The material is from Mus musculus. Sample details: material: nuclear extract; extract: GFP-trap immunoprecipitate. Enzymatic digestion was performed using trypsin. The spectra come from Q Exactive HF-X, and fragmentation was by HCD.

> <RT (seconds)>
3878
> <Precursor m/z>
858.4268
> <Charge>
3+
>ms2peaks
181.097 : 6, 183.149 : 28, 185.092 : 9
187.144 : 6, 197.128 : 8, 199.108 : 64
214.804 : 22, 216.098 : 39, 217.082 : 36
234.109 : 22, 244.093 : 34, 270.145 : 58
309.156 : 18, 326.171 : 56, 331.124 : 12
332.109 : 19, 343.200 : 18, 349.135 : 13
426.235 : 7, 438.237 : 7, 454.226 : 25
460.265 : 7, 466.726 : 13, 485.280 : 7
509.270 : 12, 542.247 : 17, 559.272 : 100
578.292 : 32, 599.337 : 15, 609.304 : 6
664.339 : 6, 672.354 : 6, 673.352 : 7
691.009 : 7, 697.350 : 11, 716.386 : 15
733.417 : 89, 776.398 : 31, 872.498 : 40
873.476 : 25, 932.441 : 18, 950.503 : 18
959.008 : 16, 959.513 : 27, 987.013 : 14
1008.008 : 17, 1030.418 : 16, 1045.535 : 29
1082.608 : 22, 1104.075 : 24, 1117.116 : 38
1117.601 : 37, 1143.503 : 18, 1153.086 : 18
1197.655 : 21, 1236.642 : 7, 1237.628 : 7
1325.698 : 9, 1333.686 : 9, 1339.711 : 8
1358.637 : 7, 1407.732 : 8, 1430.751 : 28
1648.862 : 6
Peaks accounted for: 234.11 [y2 +QS] | 349.14 [y3 +D] | 559.27 [y5 +PL] | 672.35 [y6 +L] | 1236.64 [y11] | 1333.69 [y12 +P] | 1430.75 [y13 +P] | 199.11 [b2 +TP] | 270.15 [b3 +A] | 438.24 [b5 +PA] | 509.27 [b6 +A] | 1030.42 [b10] | 1143.50 [b11 +L] | 1008.01 [b19++] | 216.10 [y2-H2O] | 217.08 [y2-NH3] | 331.12 [y3-H2O] | 332.11 [y3-NH3] | 542.25 [y5-NH3] | 181.10 [b2-H2O] | 578.29 [b7-H3PO4] | 932.44 [b10-H3PO4] | 1045.54 [b11-H3PO4] | 959.01 [b19-H3PO4++] | 1104.08 [b21-H2O++] | 244.09 [DQ internal] | 326.17 [PLD internal] | 454.23 [PLDQ internal] | 460.27 [PPHK internal] | 959.51 [b19-H3PO4++ M+1]
Putative peptide: TPAPAAS[+79.9663]PEQLPPHKTPTLPLDQS
Probability: 98%
Elemental formula: C111H178N29O39P | Calculated mass: 2572.2574 Da | Error: +0.4 ppm | Bonds covered: 12 of 23 | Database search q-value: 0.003 | Source protein: Chromatin remodeling regulator CECR2 (Cecr2, E9Q2Z1) | Position in protein: 1430-1453